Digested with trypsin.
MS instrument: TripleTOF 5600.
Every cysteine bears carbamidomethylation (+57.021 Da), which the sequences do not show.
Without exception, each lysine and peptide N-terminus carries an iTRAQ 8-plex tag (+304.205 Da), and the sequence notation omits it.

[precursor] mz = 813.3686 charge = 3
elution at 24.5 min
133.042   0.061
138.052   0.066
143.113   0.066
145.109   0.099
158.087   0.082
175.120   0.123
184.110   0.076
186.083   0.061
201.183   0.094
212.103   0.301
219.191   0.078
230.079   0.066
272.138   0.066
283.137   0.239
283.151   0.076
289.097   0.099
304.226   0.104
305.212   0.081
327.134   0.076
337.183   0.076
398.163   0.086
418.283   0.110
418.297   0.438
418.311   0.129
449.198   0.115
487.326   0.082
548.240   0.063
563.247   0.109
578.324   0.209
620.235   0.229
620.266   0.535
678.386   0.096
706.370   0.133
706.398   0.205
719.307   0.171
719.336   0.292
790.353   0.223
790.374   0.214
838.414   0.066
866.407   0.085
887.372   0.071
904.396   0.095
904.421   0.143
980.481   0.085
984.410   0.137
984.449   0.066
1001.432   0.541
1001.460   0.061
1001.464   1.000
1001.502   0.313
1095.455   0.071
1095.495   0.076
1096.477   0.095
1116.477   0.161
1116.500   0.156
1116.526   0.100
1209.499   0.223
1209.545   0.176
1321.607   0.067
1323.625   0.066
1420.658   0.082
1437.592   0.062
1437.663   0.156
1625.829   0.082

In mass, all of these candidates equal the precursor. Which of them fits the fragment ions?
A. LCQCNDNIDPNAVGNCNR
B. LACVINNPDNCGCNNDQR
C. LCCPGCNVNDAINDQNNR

Choice A (LCQCNDNIDPNAVGNCNR). Matched b and y ions per candidate: 16 for A, 2 for B and 3 for C.

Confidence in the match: 99%
Fragment assignments:
| m/z | ion |
|---|---|
| 175.120 | y1 |
| 449.198 | y3 |
| 563.247 | y4 |
| 620.266 | y5 |
| 719.336 | y6 |
| 790.353 | y7 |
| 904.396 | y8 |
| 1001.460 | y9 |
| 1116.477 | y10 |
| 418.297 | b1 |
| 578.324 | b2 |
| 706.398 | b3 |
| 866.407 | b4 |
| 980.481 | b5 |
| 1095.495 | b6 |
| 1209.545 | b7 |
| 1437.663 | b9 |
| 272.138 | y2-17 |
| 887.372 | y8-17 |
| 984.449 | y9-17 |
| 678.386 | a3 |
| 327.134 | int(DPN) |